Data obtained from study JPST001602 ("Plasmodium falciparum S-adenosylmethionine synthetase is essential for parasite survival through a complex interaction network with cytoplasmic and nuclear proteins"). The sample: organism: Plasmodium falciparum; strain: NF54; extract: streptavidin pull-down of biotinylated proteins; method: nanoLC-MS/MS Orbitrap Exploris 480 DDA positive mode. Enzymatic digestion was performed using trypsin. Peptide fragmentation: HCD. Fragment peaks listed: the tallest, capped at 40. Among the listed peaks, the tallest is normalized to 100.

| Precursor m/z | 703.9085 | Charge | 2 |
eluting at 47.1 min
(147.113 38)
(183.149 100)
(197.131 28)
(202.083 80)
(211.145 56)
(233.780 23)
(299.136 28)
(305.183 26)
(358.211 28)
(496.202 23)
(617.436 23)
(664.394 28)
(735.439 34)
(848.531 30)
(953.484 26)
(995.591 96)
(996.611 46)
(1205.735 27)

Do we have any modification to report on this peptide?
None to report.

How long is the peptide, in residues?
It contains 13 residues.

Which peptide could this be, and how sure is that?
SNPLFLAFVLASK
Probability correct: 0.99

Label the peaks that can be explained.
147.113 [y1], 183.149 [int PL-CO], 202.083 [b2], 211.145 [int PL], 299.136 [b3], 305.183 [y3], 358.211 [int PLF], 735.439 [y7], 848.531 [y8], 995.591 [y9], 1205.735 [y11]

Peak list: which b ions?
b2 and b3.

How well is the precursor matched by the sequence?
m/z calculated: 703.9057. Resulting error: +3.9 ppm.